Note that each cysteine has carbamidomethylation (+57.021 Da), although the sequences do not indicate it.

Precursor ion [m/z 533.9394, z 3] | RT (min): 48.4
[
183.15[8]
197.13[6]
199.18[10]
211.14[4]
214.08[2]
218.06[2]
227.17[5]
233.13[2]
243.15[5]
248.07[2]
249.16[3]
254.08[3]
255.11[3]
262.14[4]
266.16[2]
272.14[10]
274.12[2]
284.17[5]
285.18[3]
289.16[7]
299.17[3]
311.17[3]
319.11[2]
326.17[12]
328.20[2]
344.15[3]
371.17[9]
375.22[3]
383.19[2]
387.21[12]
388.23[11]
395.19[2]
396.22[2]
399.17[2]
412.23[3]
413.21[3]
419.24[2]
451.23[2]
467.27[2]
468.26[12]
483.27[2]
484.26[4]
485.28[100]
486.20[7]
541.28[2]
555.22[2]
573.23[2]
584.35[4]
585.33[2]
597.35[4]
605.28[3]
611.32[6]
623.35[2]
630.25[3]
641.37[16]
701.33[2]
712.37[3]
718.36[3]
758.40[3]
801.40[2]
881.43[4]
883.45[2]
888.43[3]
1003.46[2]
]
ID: LICPLDSCGVPVNR
Conf.: almost certain, 99%
Lower-ranked matches: none close
Mods: only the fixed ones; Cleavages seen: 11 of 13; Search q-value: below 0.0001; Protein match: Paraflagellar rod component (LMXM_36_5870, E9AU22); Location: 730-743
Assigned peaks: 289.16 [y2], 388.23 [y3], 485.28 [y4], 243.15 [y4 2+], 584.35 [y5], 641.37 [y6], 801.40 [y7], 888.43 [y8], 1003.46 [y9], 227.17 [b2], 387.21 [b3], 484.26 [b4], 597.35 [b5], 712.37 [b6], 272.14 [y2-NH3], 467.27 [y4-H2O], 468.26 [y4-NH3], 199.18 [a2], 183.15 [internal PL-CO], 197.13 [internal VP], 211.14 [internal PL], 218.06 [internal CG], 248.07 [internal SC], 274.12 [internal IC], 311.17 [internal PVN], 326.17 [internal PLD], 371.17 [internal ICP], 413.21 [internal PLDS], 486.20 [internal CPLD], 573.23 [internal PLDSC]
Looks chimeric with: ALYLDDLDK [z=2] - 262.14 [y2], 375.22 [y3], 605.28 [y5], 718.36 [y6], 881.43 [y7]

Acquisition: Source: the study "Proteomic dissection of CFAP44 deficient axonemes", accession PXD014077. Taxonomy: Leishmania mexicana MHOM/GT/2001/U1103. Promastigotes extracted with 1% octylglucoside, then 1M NaCl; flagellar skeletons purified by sucrose gradient centrifugation; FASP tryptic digestion; LC-MS/MS on Q Exactive; label-free quantitation (SINQ). Sample conditions: strain: MHOM/GT/2001/U1103 Cas9 T7; material: flagellar skeletons (axonemes) of promastigotes; genotype: parental (Cas9 T7); extract: detergent- and salt-insoluble flagellar skeleton fraction. Enzyme: trypsin. Data were collected with HCD fragmentation on Q Exactive.